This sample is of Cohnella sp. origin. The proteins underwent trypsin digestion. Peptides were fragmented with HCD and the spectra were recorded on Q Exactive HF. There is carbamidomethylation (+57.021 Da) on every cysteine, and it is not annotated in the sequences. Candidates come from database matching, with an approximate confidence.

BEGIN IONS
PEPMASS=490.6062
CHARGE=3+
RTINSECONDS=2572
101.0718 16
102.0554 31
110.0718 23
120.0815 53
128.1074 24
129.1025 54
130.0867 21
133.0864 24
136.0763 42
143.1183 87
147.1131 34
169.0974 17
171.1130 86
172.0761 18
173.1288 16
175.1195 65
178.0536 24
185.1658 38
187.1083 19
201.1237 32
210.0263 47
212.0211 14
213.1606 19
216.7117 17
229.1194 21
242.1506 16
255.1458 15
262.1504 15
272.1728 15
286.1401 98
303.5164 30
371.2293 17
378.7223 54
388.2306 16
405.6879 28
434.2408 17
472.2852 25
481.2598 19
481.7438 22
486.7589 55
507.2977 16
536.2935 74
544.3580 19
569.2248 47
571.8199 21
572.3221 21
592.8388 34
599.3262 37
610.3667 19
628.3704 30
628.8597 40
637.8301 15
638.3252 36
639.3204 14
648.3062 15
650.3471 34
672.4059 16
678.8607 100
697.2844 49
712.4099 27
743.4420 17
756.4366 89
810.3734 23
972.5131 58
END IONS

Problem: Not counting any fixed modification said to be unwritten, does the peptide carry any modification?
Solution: None.

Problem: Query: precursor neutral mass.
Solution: 1468.797 Da, found by subtracting 1.00728 from the m/z and multiplying the difference by 3.

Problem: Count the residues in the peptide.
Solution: Its length is 14 residues.

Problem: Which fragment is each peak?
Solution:
- immonium E, 102.0554
- a2+, 143.1183
- int VS-H2O, 169.0974
- b2+, 171.1130
- y1+, 175.1195
- int LV-CO, 185.1658
- int VS, 187.1083
- int DL-CO, 201.1237
- int LV, 213.1606
- int DL, 229.1194
- int LAG, 242.1506
- b3+, 286.1401
- y7++, 378.7223
- y8-H2O++, 434.2408
- y9++, 486.7589
- y10++, 536.2935
- y5+, 544.3580
- y11++, 592.8388
- y12++, 650.3471
- y13++, 678.8607
- y7+, 756.4366
- y9+, 972.5131

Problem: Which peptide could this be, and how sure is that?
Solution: LGDLVSEPDKLAGR - high

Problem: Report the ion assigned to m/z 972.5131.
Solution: m/z 972.5131 is y9+: the last 9 residues (SEPDKLAGR), charge 1+.

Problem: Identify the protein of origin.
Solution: Phosphoribosylaminoimidazole-succinocarboxamide synthase (purC, A0ABT6TMV8, Cohnella hashimotonis), residues 86 to 99.

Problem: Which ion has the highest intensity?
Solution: Ion: y13++. m/z: 678.8607. Corresponds to the last 13 residues (GDLVSEPDKLAGR), charge 2+.